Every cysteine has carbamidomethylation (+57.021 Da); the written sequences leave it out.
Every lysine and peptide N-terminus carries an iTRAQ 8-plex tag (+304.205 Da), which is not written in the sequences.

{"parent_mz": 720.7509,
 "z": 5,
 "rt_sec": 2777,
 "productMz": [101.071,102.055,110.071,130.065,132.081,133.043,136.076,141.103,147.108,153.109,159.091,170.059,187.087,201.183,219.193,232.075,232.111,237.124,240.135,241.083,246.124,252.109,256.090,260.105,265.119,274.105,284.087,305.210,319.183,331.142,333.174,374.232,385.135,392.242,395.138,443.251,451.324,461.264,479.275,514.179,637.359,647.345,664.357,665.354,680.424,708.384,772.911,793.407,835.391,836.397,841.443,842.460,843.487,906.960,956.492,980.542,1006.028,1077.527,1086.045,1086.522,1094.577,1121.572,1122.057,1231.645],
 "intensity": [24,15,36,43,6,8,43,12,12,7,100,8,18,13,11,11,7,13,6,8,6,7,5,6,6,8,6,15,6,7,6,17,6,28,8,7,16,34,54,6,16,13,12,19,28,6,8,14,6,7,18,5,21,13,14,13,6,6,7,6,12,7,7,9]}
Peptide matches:
* SSWQEGDTYACVVMHEALHNHYTQK (0.99)
Modifications: only the fixed ones; Molecular formula: C143[13C]14H235N43[15N]2O48S2; Monoisotopic mass: 3598.7183 Da; Error: -0.0 ppm; Intensity explained: 74%; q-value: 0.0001; Precursor neutral mass: 3598.718 Da; Order not shown by the fragments: E5-Y9, A17-L18, T23-Q24
Peaks accounted for:
ion	m/z
y1	451.324
y3	680.424
y4	843.487
y5	980.542
y6	1094.577
y7	1231.645
y9^2	708.384
y10^2	772.911
y11^2	841.443
y12^2	906.960
y13^2	956.492
y14^2	1006.028
y15^2	1086.045
y16^2	1121.572
b1	392.242
b2	479.275
b3	665.354
b4	793.407
y8-NH3^2	664.357
y15-NH3^2	1077.527
b2-H2O	461.264
b3-H2O	647.345
a3	637.359
internal AC	232.075
internal CV-CO	232.111
internal TY-CO	237.124
internal HN	252.109
internal CV	260.105
internal TY	265.119
internal GDT	274.105
internal ACV	331.142
internal YAC	395.138
imm. Q	101.071
imm. E	102.055
imm. H	110.071
imm. C(cam)	133.043
imm. Y	136.076
imm. W	159.091
intact tag	305.210

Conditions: organism=Capra hircus. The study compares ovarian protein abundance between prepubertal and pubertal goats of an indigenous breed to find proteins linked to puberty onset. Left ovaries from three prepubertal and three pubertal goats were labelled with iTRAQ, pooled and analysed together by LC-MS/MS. Proteins were proteolysed with trypsin. Instrument | Q Exactive HF.